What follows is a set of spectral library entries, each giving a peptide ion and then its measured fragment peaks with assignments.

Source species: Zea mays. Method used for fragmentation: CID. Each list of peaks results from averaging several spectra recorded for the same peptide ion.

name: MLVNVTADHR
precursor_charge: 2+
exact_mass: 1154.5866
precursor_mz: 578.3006
mz_array: [217.132, 245.127, 312.172, 327.196, 344.194, 406.697, 413.216, 427.197, 447.718, 456.232, 458.235, 498.233, 512.281, 512.770, 529.308, 540.276, 557.301, 568.799, 569.293, 569.780, 581.268, 582.257, 599.280, 657.365, 680.337, 681.325, 698.347, 708.333, 778.339, 794.379, 795.363, 812.389, 823.357, 893.448, 894.431, 899.465, 911.456, 922.424, 1024.539, 1035.514]
intensity_array: [18, 14, 29, 4, 7, 4, 3, 6, 3, 10, 10, 16, 3, 6, 4, 3, 6, 5, 4, 5, 3, 5, 74, 6, 3, 3, 39, 4, 2, 4, 13, 100, 12, 3, 10, 3, 66, 10, 9, 3]
ann: ["a_2", "b_2", "y_2", "int. LVN", "b_3", "y_7 2+", null, "y_3", "y_8-NH3 2+", "y_8 2+", "b_4", "y_4", null, "y_9 2+", "a_5", "b_5-NH3", "b_5", null, null, "p-NH3 2+", "y_5-H2O", "y_5-NH3", "y_5", null, "y_6-H2O", "y_6-NH3", "y_6", null, null, "y_7-H2O", "y_7-NH3", "y_7", null, "y_8-H2O", "y_8-NH3", null, "y_8", null, "y_9", null]
Confidence: near certain, 99%

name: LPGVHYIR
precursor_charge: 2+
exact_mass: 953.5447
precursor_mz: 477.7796
mz_array: [254.145, 268.162, 288.200, 294.661, 312.150, 344.197, 372.704, 391.204, 392.201, 414.207, 421.230, 434.235, 451.260, 457.208, 468.767, 526.274, 554.264, 570.300, 571.292, 588.316, 610.276, 653.365, 667.347, 670.357, 687.384, 699.297, 705.356, 710.348, 727.375, 744.404, 755.357, 756.398, 824.431, 841.457]
intensity_array: [3, 4, 5, 10, 2, 5, 11, 5, 2, 2, 81, 4, 30, 5, 4, 4, 7, 5, 10, 70, 5, 4, 5, 3, 23, 3, 2, 5, 8, 100, 4, 3, 6, 58]
ann: ["int. PGV", "b_3", "y_2", "y_4 2+", null, "y_5 2+", "y_6 2+", "int. PGVH", "int. PGVH isotope", "int. HYI", "y_7 2+", "y_3-NH3", "y_3", "int. GVHY", "p-H2O 2+", null, "int. PGVHY", "y_4-H2O", "y_4-NH3", "y_4", null, null, "b_6", "y_5-NH3", "y_5", null, null, null, "y_6-NH3", "y_6", null, null, "y_7-NH3", "y_7"]
Confidence: near certain, 99%

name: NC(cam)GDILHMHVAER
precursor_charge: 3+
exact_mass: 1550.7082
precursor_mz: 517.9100
mz_array: [371.681, 375.194, 440.209, 474.211, 474.260, 476.216, 476.549, 479.889, 492.547, 496.752, 506.549, 536.272, 553.292, 553.801, 610.802, 611.315, 639.315, 678.805, 679.315, 702.381, 719.330, 724.321, 742.356, 879.412, 966.400, 992.496]
intensity_array: [10, 18, 41, 15, 29, 12, 19, 22, 27, 43, 16, 14, 29, 13, 27, 81, 100, 37, 18, 11, 32, 28, 82, 61, 11, 16]
ann: ["y_6 2+", "y_3", "y_7 2+", null, "y_4", null, null, "y_12 3+", null, "y_8 2+", null, null, "y_9 2+", "y_9 2+ isotope", "y_10 2+", "y_5", "y_11 2+", null, null, null, "y_12 2+", null, "y_6", "y_7", null, "y_8"]
Confidence: near certain, 99%

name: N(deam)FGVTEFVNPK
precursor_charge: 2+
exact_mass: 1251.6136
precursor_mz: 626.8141
mz_array: [235.107, 236.101, 244.158, 259.118, 260.191, 263.099, 320.115, 358.199, 359.188, 391.190, 396.676, 417.712, 419.181, 440.114, 440.209, 440.242, 457.269, 478.228, 516.234, 520.234, 544.742, 569.283, 574.230, 604.334, 605.336, 639.856, 666.307, 697.875, 722.860, 733.372, 760.177, 816.423, 819.406, 834.418, 930.528, 933.486, 935.496, 973.497, 990.511, 1029.590]
intensity_array: [6, 4, 6, 4, 4, 6, 24, 8, 5, 9, 5, 5, 6, 7, 6, 5, 5, 5, 4, 5, 4, 6, 8, 5, 10, 5, 10, 5, 4, 19, 4, 4, 4, 100, 9, 10, 4, 5, 38, 4]
ann: ["a_2", null, "y_2", null, null, "b_2", "b_3", "y_3", null, "a_4", null, "y_7 2+", "b_4", null, null, "y_4-NH3", "y_4", null, null, "b_5", null, "y_10 2+", null, "y_5", null, null, null, null, null, "y_6", null, "y_7-H2O", null, "y_7", null, "y_8", null, "y_9-NH3", "y_9", null]
Confidence: near certain, 99%